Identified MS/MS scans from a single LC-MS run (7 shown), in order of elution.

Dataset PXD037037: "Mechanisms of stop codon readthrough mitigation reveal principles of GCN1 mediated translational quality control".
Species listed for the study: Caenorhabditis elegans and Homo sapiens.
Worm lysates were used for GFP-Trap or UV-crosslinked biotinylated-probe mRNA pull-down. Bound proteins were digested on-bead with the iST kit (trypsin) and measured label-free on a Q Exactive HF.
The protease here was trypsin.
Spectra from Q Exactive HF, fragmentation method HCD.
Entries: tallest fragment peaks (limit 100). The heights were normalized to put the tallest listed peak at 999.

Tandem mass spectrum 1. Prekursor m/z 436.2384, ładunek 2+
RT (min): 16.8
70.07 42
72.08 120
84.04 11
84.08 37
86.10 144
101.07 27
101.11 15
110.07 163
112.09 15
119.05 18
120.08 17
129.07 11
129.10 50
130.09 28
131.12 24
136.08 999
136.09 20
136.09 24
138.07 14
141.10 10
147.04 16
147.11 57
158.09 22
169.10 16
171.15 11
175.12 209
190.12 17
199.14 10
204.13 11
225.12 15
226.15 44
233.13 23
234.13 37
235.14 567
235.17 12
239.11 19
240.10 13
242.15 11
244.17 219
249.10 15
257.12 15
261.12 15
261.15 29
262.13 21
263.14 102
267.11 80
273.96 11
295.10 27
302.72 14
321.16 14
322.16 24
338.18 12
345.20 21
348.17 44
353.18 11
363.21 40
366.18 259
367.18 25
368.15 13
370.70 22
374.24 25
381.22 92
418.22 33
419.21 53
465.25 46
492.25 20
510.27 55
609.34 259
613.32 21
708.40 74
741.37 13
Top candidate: YVVEHPK, 0.99
Protein match: Protein F37C4.5 (CELE_ZK1055.7, O76449) | Observed mass: 870.462 Da
Annotated peaks: immonium P at 70.07; immonium V at 72.08; immonium E-18 at 84.04; immonium K-17 at 84.08; immonium K at 101.11; immonium H at 110.07; y1-18 at 129.10; y1-17 at 130.09; immonium Y at 136.08; y1 at 147.11; VV-28 internal at 171.15; VV internal at 199.14; y2-18 at 226.15; a2 at 235.14; EH-28 internal at 239.11; y2 at 244.17; b2 at 263.14; EH internal at 267.11; VEH-18 internal at 348.17; y3-18 at 363.21; VEH internal at 366.18; y3 at 381.22; VVEH internal at 465.25; y4 at 510.27; y5 at 609.34; y6 at 708.40

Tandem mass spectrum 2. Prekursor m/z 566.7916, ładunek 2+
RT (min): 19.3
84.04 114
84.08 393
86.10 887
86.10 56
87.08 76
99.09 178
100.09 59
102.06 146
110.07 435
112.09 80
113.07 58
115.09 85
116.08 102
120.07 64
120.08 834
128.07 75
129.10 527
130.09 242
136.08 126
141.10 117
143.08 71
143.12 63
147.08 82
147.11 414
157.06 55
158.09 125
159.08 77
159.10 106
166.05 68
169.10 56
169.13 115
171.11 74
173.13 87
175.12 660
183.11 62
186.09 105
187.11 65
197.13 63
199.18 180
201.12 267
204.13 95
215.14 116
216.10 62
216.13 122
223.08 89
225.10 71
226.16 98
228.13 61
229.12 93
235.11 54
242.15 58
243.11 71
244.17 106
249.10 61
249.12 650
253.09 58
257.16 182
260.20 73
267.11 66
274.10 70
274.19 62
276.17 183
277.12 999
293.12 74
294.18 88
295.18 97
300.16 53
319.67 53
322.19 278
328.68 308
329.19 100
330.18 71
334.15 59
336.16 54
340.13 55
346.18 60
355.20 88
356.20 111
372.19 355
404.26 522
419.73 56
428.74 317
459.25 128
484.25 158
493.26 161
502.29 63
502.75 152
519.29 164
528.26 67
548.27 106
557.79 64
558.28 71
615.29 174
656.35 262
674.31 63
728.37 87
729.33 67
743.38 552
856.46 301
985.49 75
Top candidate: FEISHDTRK, 0.99
Protein match: NADH-cytochrome b5 reductase (hpo-19, O16521) | Observed mass: 1131.569 Da
Annotated peaks: immonium E-18 at 84.04; immonium K-17 at 84.08; immonium L/I at 86.10; immonium E at 102.06; immonium H at 110.07; immonium R-17 at 112.09; immonium F at 120.08; y1-18 at 129.10; y1-17 at 130.09; y1 at 147.11; IS-28 internal at 173.13; IS-18 internal at 183.11; IS internal at 201.12; SH internal at 225.10; a2 at 249.12; HD internal at 253.09; b2 at 277.12; y5-18^2 at 319.67; y5^2 at 328.68; SHD internal at 340.13; y6^2 at 372.19; y3 at 404.26; y7-18^2 at 419.73; y7^2 at 428.74; y8-18^2 at 484.25; y8^2 at 493.26; y4 at 519.29; precursor-18^2 at 557.79; precursor-17^2 at 558.28; y5 at 656.35; b6 at 729.33; y6 at 743.38; y7 at 856.46

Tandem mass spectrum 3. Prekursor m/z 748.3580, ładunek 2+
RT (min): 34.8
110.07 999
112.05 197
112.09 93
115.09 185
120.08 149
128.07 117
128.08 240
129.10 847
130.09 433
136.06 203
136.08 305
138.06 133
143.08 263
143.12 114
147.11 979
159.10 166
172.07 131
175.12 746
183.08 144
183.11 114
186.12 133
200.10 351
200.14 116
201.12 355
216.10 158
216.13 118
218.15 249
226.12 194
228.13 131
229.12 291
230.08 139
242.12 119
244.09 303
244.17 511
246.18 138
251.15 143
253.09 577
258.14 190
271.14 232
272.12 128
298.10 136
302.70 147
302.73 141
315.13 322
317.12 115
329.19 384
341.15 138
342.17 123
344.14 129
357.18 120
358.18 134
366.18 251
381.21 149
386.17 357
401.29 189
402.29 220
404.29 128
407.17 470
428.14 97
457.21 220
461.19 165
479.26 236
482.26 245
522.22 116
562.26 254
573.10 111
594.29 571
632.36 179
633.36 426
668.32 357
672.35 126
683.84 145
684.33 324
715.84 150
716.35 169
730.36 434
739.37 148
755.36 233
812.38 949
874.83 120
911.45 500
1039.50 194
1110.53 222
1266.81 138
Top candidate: AAQDAQVGGTDTYAK, 0.99
Protein match: Fibronectin type-III domain-containing protein (let-805, Q9UB28) | Observed mass: 1494.701 Da
Annotated peaks: a2 at 115.09; y1-18 at 129.10; y1-17 at 130.09; immonium Y at 136.08; b2 at 143.08; y1 at 147.11; y2-18 at 200.14; y2-17 at 201.12; GGT internal at 216.10; y2 at 218.15; b3 at 271.14; AQD internal at 315.13; y3 at 381.21; b4 at 386.17; b5 at 457.21; y4 at 482.26; y13-18^2 at 668.32; b7 at 684.33; y7 at 755.36; y8 at 812.38; y9 at 911.45; y10 at 1039.50; y11 at 1110.53

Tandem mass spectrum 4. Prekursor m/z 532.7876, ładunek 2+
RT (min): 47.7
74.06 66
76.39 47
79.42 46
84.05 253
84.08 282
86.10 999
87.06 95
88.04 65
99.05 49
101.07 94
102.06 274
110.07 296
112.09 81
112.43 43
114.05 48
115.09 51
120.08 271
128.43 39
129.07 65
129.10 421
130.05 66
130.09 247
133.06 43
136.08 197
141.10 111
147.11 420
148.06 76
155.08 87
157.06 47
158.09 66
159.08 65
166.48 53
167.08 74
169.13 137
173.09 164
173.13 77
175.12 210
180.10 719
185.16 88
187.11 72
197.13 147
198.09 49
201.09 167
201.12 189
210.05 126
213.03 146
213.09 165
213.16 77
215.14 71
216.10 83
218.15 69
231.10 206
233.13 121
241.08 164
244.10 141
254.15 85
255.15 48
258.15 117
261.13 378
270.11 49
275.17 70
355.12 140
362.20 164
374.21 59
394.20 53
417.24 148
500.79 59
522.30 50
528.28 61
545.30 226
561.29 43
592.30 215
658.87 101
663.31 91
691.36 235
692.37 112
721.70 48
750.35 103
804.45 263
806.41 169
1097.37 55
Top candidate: LM(+15.99)IVTESQK, 0.99
Observed mass: 1063.561 Da
Annotated peaks: immonium T at 74.06; immonium E-18 at 84.05; immonium K-17 at 84.08; immonium L/I at 86.10; immonium Q at 101.07; immonium E at 102.06; y1-18 at 129.10; y1-17 at 130.09; y1 at 147.11; b2-64 at 197.13; a2 at 233.13; y2-17 at 258.15; b2 at 261.13; y2 at 275.17; y3 at 362.20; b3 at 374.21; precursor-64^2 at 500.79; y5 at 592.30; y6 at 691.36; y7 at 804.45

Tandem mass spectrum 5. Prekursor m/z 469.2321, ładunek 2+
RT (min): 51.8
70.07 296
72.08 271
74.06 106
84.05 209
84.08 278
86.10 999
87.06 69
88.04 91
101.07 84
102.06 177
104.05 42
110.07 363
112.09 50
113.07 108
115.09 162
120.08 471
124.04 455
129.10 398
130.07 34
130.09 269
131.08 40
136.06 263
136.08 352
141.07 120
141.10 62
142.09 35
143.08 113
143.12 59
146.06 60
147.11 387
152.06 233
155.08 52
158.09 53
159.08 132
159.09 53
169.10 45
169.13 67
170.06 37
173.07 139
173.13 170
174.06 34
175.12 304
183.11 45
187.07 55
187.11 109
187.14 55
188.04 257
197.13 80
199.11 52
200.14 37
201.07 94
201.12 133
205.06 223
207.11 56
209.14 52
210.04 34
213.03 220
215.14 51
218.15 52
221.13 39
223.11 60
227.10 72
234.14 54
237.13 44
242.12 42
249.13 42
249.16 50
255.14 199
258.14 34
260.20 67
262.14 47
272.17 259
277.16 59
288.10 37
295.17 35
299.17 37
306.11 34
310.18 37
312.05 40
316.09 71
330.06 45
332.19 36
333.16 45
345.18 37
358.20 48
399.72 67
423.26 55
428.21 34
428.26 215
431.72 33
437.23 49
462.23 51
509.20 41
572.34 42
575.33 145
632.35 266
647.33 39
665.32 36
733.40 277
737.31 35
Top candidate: GM(+15.99)TGFGVPR, 0.99
Protein match: Calponin-like protein OV9M (clik-1, Q23050) | Observed mass: 936.450 Da
Annotated peaks: immonium P at 70.07; immonium V at 72.08; immonium T at 74.06; immonium M at 104.05; immonium R-17 at 112.09; immonium F at 120.08; b2-64 at 141.07; y1-17 at 158.09; y1 at 175.12; b2 at 205.06; b3-64 at 242.12; y2-17 at 255.14; y2 at 272.17; b3-18 at 288.10; b3 at 306.11; y7-18^2 at 358.20; y4 at 428.26; y8-18^2 at 431.72; precursor-64^2 at 437.23; y5 at 575.33; y6 at 632.35; y7 at 733.40

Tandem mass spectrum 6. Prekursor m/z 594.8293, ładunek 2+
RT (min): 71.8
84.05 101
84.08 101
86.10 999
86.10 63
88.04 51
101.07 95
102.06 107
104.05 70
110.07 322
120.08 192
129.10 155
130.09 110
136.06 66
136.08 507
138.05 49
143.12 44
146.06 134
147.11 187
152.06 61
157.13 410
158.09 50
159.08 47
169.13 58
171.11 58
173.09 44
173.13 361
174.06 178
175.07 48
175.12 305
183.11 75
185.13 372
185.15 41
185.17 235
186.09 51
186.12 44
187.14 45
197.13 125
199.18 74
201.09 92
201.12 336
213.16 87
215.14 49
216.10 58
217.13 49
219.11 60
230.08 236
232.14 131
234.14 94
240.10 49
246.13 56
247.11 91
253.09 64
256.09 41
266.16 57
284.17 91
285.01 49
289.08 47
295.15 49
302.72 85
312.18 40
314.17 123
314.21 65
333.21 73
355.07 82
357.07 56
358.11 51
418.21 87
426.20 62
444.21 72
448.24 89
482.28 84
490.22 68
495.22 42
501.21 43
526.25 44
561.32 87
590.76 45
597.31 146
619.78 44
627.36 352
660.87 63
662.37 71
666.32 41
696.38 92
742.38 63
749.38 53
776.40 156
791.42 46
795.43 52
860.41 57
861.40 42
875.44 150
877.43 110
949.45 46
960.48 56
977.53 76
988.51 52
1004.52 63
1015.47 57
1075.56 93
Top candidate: LAEVNTLDVSK, 0.99
Observed mass: 1187.644 Da
Annotated peaks: immonium E-18 at 84.05; immonium K-17 at 84.08; immonium L/I at 86.10; immonium D at 88.04; immonium E at 102.06; y1-18 at 129.10; y1-17 at 130.09; y1 at 147.11; a2 at 157.13; b2 at 185.13; y2 at 234.14; b3 at 314.17; y3 at 333.21; EVNT internal at 444.21; y4 at 448.24; y5 at 561.32; y6 at 662.37; y7 at 776.40; y9 at 1004.52; y10 at 1075.56

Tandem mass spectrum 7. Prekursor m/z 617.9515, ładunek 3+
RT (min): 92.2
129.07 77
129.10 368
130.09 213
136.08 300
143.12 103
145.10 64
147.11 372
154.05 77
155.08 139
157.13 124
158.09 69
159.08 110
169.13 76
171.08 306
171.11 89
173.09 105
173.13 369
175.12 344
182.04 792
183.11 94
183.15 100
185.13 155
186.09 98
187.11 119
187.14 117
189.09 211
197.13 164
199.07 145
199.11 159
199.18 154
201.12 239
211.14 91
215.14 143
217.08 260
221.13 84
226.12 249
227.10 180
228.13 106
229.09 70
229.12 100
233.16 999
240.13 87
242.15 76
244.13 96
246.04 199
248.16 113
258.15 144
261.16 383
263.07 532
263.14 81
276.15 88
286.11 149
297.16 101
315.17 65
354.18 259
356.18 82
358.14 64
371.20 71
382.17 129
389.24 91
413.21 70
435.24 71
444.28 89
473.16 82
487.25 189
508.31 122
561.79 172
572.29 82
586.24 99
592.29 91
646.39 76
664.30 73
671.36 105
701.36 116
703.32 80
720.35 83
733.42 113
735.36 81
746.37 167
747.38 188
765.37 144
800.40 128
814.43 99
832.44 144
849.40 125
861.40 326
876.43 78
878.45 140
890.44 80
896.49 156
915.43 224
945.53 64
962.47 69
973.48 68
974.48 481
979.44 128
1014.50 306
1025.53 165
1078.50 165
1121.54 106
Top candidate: DM(+15.99)LGGNGIVDEYHIM(+15.99)R, 0.90
Protein match: Probable glutaryl-CoA dehydrogenase, mitochondrial (F54D5.7, Q20772) | Observed mass: 1850.833 Da
Annotated peaks: immonium Y at 136.08; y1-17 at 158.09; y1 at 175.12; b2-64 at 199.07; b2 at 263.07; y3 at 435.24; y4 at 572.29; y5-64 at 671.36; y5 at 735.36; y6-64 at 800.40; y7-64 at 915.43; y7 at 979.44; y8-64 at 1014.50; y8 at 1078.50